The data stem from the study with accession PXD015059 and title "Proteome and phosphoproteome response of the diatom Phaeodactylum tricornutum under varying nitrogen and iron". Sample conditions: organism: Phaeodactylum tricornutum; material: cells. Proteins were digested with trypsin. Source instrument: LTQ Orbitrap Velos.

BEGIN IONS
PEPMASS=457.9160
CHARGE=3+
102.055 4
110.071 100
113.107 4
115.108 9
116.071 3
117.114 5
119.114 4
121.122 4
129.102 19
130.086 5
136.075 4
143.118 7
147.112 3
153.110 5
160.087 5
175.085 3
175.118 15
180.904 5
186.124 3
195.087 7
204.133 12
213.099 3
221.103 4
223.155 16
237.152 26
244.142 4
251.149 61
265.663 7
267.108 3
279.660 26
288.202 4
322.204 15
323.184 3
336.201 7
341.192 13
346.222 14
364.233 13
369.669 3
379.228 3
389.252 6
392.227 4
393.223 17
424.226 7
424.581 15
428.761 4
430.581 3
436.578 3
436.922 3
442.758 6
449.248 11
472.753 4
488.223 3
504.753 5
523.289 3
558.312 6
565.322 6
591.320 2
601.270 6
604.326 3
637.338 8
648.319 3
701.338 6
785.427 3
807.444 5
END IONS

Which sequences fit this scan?
1) HLLHGLNVM[+15.9949]HGK: confident

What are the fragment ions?
110.071 -> imm(H); 129.102 -> y1-H2O; 130.086 -> y1-NH3; 147.112 -> y1; 186.124 -> y2-H2O; 195.087 -> int(HG); 204.133 -> y2; 223.155 -> a2; 251.149 -> b2; 279.660 -> b5²⁺; 336.201 -> b6²⁺; 341.192 -> y3; 346.222 -> b3-H2O; 364.233 -> b3; 393.223 -> b7²⁺; 424.226 -> y4-CH4SO; 436.578 -> precursor-CH4SO³⁺; 442.758 -> b8²⁺; 472.753 -> y9-CH4SO²⁺; 488.223 -> y4; 504.753 -> y9²⁺; 558.312 -> b5; 637.338 -> y6-CH4SO; 701.338 -> y6; 807.444 -> y8-CH4SO

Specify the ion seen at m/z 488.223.
The m/z 488.223 peak is y4, meaning the last 4 residues (MHGK), charge 1+.